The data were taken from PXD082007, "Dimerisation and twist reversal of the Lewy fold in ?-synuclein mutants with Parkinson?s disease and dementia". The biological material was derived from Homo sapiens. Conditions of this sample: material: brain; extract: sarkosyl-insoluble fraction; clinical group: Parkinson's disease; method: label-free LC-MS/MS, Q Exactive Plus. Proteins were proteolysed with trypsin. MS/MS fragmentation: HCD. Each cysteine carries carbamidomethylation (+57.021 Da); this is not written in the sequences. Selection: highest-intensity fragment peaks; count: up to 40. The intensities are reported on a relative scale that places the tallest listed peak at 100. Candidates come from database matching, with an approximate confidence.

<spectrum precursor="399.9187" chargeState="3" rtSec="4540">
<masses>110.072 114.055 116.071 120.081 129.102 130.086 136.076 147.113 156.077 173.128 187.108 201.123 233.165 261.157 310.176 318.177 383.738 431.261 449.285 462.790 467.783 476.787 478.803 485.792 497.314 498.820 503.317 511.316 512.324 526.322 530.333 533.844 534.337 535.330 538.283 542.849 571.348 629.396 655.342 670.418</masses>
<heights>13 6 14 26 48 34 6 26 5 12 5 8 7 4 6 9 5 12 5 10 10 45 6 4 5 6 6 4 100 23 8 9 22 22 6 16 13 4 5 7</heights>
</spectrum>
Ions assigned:
| m/z | ion |
|---|---|
| 147.113 | y1 +K |
| 542.849 | y10++ |
| 114.055 | b1 +(+42.01)-A |
| 383.738 | b7++ |
| 476.787 | b9++ +VS |
| 526.322 | b10++ +V |
| 129.102 | y1-H2O |
| 130.086 | y1-NH3 |
| 571.348 | y5-NH3 |
| 449.285 | y8-NH3++ |
| 498.820 | y9-NH3++ |
| 533.844 | y10-H2O++ |
| 534.337 | y10-NH3++ |
| 467.783 | b9-H2O++ |
Top candidate: (+42.01)-AAVRGLRVSVK
Conf.: 0.90
Chemical formula: C52H96N18O14 | Calculated monoisotopic mass: 1196.7353 Da | Precursor mass error: -0.9 ppm | From protein: Nuclear cap-binding protein subunit 3 (NCBP3, Q53F19) | Measured neutral mass: 1196.734 Da